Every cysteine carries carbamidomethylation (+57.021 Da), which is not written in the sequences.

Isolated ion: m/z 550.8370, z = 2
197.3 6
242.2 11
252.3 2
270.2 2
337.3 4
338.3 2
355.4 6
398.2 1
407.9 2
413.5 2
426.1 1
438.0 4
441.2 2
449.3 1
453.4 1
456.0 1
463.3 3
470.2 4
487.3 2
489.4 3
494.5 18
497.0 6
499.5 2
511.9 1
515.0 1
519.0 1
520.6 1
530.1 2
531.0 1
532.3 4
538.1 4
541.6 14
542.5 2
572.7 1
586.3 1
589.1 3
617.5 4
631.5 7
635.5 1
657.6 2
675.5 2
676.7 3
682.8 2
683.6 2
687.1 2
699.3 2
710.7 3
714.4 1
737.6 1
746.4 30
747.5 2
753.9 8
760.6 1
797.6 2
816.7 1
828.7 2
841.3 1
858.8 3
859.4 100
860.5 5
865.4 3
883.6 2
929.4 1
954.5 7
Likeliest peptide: IKIDAASAIAK
Chance of being right: 0.99
Modifications: none
Share of listed intensity explained: 61%
Backbone bonds with an ion: 6 of 10
Protein match: Os06g0644100 protein (Os06g0644100, A0A0P0WZQ5)
Residues: 38-48
Taxon: Oryza sativa
Residues whose order the peaks leave open: S7-A10
Explained peaks: 242.2 b2, 337.3 b3-H2O, 355.4 b3, 470.2 b4, 489.4 y5, 494.5 y10^2+, 631.5 y7, 746.4 y8, 747.5 y8 M+1, 859.4 y9, 860.5 y9 M+1, 954.5 b10

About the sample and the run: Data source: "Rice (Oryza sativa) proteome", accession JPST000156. The biological source of the sample is Oryza sativa. Conditions of this sample: material: undifferentiated cultured cells; extract: tryptic digest. Protein cleavage by trypsin. Measurements were performed with LTQ Orbitrap as the instrument. Expect fragment mass errors of up to 0.5 m/z.